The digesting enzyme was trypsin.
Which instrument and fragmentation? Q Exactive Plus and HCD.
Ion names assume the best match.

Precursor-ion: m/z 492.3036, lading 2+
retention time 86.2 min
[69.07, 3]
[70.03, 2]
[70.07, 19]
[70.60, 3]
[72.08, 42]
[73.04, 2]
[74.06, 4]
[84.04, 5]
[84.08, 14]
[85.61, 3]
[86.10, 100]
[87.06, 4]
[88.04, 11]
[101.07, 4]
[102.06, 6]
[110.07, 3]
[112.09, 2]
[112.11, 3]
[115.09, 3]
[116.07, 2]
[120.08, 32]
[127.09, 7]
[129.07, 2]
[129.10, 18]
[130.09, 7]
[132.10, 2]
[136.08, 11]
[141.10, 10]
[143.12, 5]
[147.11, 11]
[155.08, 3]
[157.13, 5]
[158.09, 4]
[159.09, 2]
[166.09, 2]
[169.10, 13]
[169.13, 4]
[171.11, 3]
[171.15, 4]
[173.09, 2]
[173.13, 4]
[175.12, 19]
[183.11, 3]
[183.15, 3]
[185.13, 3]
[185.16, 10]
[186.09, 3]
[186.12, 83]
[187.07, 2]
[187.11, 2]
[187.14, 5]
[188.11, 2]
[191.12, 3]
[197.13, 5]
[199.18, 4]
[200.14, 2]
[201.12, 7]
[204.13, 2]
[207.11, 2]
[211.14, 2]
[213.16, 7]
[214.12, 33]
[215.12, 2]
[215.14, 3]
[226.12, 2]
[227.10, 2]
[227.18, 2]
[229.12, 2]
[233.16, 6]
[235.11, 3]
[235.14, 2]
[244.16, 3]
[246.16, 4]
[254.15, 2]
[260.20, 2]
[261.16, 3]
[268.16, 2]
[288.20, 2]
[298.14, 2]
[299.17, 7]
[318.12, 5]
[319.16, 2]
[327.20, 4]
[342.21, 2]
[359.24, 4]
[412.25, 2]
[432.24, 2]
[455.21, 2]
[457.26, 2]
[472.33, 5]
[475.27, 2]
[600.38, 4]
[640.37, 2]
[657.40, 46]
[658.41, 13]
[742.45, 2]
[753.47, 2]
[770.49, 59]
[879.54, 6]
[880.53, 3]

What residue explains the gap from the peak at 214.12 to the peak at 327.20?
The spacing of 113.08 matches leucine or isoleucine (L/I), whose residue mass is 113.08.

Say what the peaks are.
175.12 (y1) | 246.16 (y2) | 359.24 (y3) | 472.33 (y4) | 600.38 (y5) | 657.40 (y6) | 770.49 (y7) | 214.12 (b2) | 327.20 (b3) | 158.09 (y1-17) | 342.21 (y3-17) | 640.37 (y6-17) | 87.06 (a1) | 186.12 (a2) | 143.12 (internal IG-28) | 157.13 (internal LA-28) | 171.11 (internal IG) | 185.13 (internal LA) | 185.16 (internal VI-28) | 186.09 (internal GQ) | 199.18 (internal IL-28) | 213.16 (internal VI) | 227.18 (internal IL) | 299.17 (internal IGQ) | 412.25 (internal IGQI) | 72.08 (V immonium) | 84.04 (Q-17 immonium) | 86.10 (L/I immonium) | 101.07 (Q immonium) | 112.09 (R-17 immonium)

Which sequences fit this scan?
NVIGQILAR (secure)

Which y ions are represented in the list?
y1, y2, y3, y4, y5, y6 and y7.

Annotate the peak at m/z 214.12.
Identity of m/z 214.12: b2 - the first 2 residues (NV), charge 1+.

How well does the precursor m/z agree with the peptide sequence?
The deviation from the calculated m/z of 492.3035 is +0.3 ppm.

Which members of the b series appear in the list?
b2 and b3.